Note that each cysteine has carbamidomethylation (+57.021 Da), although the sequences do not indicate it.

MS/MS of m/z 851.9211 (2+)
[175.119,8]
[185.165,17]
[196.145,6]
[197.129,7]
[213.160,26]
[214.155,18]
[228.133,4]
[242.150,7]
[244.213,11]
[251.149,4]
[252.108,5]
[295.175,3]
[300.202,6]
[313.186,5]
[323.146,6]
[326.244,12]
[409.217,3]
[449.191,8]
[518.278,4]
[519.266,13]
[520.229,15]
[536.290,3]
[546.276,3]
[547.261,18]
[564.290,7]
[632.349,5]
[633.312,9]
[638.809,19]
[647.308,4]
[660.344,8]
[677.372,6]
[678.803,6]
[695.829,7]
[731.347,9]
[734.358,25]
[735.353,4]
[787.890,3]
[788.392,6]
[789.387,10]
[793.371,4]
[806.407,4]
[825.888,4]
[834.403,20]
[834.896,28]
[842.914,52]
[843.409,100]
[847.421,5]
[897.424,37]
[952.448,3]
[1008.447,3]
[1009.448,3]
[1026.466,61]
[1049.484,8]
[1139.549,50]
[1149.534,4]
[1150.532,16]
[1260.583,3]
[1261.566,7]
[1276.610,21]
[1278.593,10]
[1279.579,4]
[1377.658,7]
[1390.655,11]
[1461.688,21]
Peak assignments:
175.12 y1+ +R
449.19 y3+ +CN
520.23 y4+ +A
633.31 y5+ +L
734.36 y6+ +T
897.42 y7+ +Y
1026.47 y8+ +E
1139.55 y9+ +L
1276.61 y10+ +H
638.81 y10++
1390.66 y11+ +N
695.83 y11++
1461.69 y12+ +A
731.35 y12++
787.89 y13++ +I
242.15 b2+ +QI
313.19 b3+ +A
564.29 b5+ +NH
677.37 b6+ +L
806.41 b7+ +E
1008.45 y8-H2O+
1009.45 y8-NH3+
295.18 b3-H2O+
409.22 b4-H2O+
546.28 b5-H2O+
547.26 b5-NH3+
660.34 b6-NH3+
789.39 b7-NH3+
952.45 b8-NH3+
214.16 a2+
536.29 a5+
842.91 precursor-H2O++
843.41 precursor-NH3++
251.15 int HL
252.11 int NH
323.15 int ANH
788.39 y13++ 13C
Candidate sequences:
#1 QIANHLEYTLACNR (secure)
Monoisotopic mass: 1701.8257 Da
Matched intensity: 70%
Bonds covered: 12 of 13
Residues whose order the peaks leave open: C12-N13
Another precursor seems to contribute: VIIVQTSDLSNNANSK [z=2] - b2+ 213.16, b3+ 326.24, y6+ 647.31, y8+ 847.42, y10+ 1049.48, y11+ 1150.53, y12+ 1278.59, y13+ 1377.66

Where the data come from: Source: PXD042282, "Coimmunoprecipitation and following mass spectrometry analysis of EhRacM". Derived from Entamoeba histolytica HM-1:IMSS. DSP crosslinking, anti-HA agarose immunoprecipitation, HA-peptide elution; SP3 cleanup, reduction/alkylation, on-bead trypsin digestion; nanoLC C18 reverse-phase, Orbitrap Fusion Lumos DDA with HCD; Mascot/Scaffold search. The proteins had been digested by trypsin. Source instrument: Orbitrap Fusion Lumos.